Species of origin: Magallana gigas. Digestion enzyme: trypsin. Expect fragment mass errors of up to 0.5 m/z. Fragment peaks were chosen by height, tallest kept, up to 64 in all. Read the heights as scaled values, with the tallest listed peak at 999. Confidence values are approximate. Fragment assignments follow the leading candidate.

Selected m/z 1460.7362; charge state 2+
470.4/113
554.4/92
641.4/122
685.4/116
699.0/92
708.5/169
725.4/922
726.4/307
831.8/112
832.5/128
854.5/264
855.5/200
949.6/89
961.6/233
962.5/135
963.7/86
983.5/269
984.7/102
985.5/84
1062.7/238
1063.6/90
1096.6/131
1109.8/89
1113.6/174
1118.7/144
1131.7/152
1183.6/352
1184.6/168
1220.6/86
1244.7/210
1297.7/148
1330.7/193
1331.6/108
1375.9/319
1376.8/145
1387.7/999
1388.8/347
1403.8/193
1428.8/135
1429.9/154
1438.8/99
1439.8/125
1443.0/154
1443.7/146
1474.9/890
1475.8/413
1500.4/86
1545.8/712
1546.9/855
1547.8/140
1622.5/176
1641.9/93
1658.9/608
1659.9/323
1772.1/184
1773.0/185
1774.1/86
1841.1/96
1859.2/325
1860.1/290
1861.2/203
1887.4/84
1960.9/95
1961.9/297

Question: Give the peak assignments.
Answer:
470.4,y4
725.4,y7
854.5,y8
983.5,y9
1096.6,y10
1183.6,y11
1330.7,y12
1387.7,y13
1474.9,y14
1545.8,y15
1658.9,y16
1772.1,y17
1859.2,y18
1118.7,y21²⁺
685.4,b6
832.5,b7
961.6,b8
1062.7,b9
1375.9,b12
708.5,y7-NH3
1641.9,y16-NH3
1841.1,y18-H2O
1109.8,y21-H2O²⁺
1131.7,b10-H2O
1244.7,b11-H2O
554.4,b5-H2O or y5-NH3
726.4,y7 13C
962.5,b8 13C
984.7,y9 13C
1063.6,b9 13C
1184.6,y11 13C
1331.6,y12 13C
1376.8,b12 13C
1388.8,y13 13C
1475.8,y14 13C
1546.9,y15 13C
1659.9,y16 13C
1773.0,y17 13C
1860.1,y18 13C

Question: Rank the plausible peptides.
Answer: DLVMLLFETSLLASGFSLEEPGTHASR
Confidence: high, 99%

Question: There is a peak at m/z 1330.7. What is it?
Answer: For m/z 1330.7, the assignment is y12: the last 12 residues (FSLEEPGTHASR), charge 1+.